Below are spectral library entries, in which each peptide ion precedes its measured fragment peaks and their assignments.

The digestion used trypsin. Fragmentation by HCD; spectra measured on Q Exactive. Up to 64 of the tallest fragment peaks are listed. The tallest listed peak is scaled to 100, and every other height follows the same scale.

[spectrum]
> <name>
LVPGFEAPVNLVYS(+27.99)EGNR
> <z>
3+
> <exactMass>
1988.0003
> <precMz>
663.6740
peak;mass/charge;RA;Annotation
1;143.118;11.9;
2;147.113;7.0;
3;155.081;5.8;
4;157.133;6.6;
5;159.092;5.6;
6;171.113;5.5;
7;175.119;16.4;y1+
8;185.165;23.9;a2+
9;193.097;5.9;
10;197.128;5.7;
11;200.139;22.4;
12;201.123;8.6;
13;209.128;13.3;
14;213.159;10.6;b2+
15;215.139;6.9;
16;219.113;8.4;
17;228.134;14.5;
18;229.117;8.2;
19;233.165;7.8;
20;235.143;6.4;
21;237.123;8.4;
22;254.150;15.1;int(VPG)
23;260.196;5.5;
24;261.159;6.0;
25;282.145;9.2;
26;300.144;5.7;
27;311.171;8.9;int(PVN)
28;346.182;8.8;y3+
29;375.203;6.8;
30;406.700;7.9;
31;428.261;23.6;
32;431.192;9.2;int(PGFE)
33;463.243;17.8;
34;472.325;12.8;
35;475.226;8.2;y4+
36;502.229;27.3;int(PGFEA)
37;546.302;6.8;
38;590.251;27.4;y5+
39;617.337;12.8;
40;628.414;10.1;
41;688.377;14.1;
42;698.351;12.5;
43;707.310;26.1;
44;753.315;100.0;y6+
45;790.425;10.4;
46;795.365;14.0;
47;801.460;7.8;
48;812.394;37.1;
49;831.462;7.2;
50;845.945;8.8;
51;852.384;33.3;y7+
52;854.945;13.5;
53;872.523;8.0;
54;908.457;6.2;
55;914.995;5.9;
56;915.485;7.6;
57;925.477;21.7;
58;934.434;7.3;
59;965.466;9.3;y8+
60;972.541;8.5;
61;1007.520;6.8;b10-NH3+
62;1024.548;9.9;b10+
63;1079.514;8.4;y9+
64;1275.628;10.6;y11+
Confidence: good, 90%